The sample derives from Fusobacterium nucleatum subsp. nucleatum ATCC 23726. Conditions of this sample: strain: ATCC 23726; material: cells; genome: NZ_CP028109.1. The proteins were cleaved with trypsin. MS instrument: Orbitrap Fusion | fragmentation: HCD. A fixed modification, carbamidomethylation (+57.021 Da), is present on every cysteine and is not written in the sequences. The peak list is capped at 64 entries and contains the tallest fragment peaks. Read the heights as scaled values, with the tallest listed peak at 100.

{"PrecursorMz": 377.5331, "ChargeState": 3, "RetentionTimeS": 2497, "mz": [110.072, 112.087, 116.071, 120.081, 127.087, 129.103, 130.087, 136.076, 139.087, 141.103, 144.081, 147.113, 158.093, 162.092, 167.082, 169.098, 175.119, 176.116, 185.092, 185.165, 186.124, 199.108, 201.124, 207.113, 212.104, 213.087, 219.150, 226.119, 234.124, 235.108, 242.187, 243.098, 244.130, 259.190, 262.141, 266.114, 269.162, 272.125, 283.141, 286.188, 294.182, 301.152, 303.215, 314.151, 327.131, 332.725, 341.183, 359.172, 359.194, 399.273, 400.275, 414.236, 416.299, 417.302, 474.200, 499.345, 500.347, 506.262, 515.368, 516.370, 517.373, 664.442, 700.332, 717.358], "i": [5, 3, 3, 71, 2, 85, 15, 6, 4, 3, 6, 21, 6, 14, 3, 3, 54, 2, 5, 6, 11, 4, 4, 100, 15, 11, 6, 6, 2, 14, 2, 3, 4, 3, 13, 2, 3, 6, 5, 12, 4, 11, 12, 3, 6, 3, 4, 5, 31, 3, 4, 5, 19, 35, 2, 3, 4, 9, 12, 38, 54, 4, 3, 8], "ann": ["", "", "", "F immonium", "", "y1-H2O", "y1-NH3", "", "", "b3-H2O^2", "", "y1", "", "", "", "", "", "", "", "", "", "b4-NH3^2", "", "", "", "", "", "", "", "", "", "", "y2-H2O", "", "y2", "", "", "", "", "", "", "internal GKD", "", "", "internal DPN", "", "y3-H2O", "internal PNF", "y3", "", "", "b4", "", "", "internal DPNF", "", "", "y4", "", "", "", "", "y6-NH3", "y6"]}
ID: IGKDPNFPDK
Conf.: 99%
Mass error: +0.6 ppm | Cleavages seen: 5 of 9 | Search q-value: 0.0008 | Taxon: Fusobacterium nucleatum | Neutral mass: 1129.577 Da | Stretches of unproven order: I1-D4, P5-N6